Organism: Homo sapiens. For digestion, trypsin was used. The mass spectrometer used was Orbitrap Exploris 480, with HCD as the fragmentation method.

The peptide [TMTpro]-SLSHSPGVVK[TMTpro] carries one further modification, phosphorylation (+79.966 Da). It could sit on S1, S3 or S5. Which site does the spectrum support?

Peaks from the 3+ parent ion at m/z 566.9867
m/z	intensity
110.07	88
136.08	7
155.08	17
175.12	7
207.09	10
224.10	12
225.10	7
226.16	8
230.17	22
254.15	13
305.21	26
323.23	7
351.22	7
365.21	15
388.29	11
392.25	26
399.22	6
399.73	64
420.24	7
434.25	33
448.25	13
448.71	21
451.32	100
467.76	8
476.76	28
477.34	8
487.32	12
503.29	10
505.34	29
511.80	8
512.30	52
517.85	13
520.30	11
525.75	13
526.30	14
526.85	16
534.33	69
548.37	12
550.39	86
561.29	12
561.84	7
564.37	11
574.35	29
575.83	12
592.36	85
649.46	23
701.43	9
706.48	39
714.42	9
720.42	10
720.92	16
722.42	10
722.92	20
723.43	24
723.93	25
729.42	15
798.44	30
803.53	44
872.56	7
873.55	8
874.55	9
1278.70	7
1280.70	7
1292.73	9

A fit to b4++ at 365.21, b3 at 592.36 and b4 at 729.42 is obtained with S5 and not with S3. The evidence from b1 at 392.25, b2 at 505.34 and b3 at 592.36 fits S5 and not S1. The modification lies on S5, hence [TMTpro]-SLSHS[Phospho]PGVVK[TMTpro].

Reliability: very strong, 99%
Peaks accounted for: y1 (451.32), y2 (550.39), y3 (649.46), y4 (706.48), y5 (803.53), b1 (392.25), b2 (505.34), b3 (592.36), b4 (729.42), b4++ (365.21), b5++ (448.71), b7++ (525.75), y6-H3PO4 (872.56), b2-H2O (487.32), b3-H2O (574.35), b5-H3PO4 (798.44), b5-H3PO4++ (399.73), b6-H3PO4++ (448.25), b7-H3PO4++ (476.76), b8-H3PO4++ (526.30), b9-H3PO4++ (575.83), a2 (477.34), a3 (564.37), a4 (701.43), prec-H3PO4+++ (534.33), internal-PG (155.08), internal-SH-H2O (207.09), internal-SH (225.10), internal-PGV (254.15), H immonium (110.07), cleaved tag (305.21)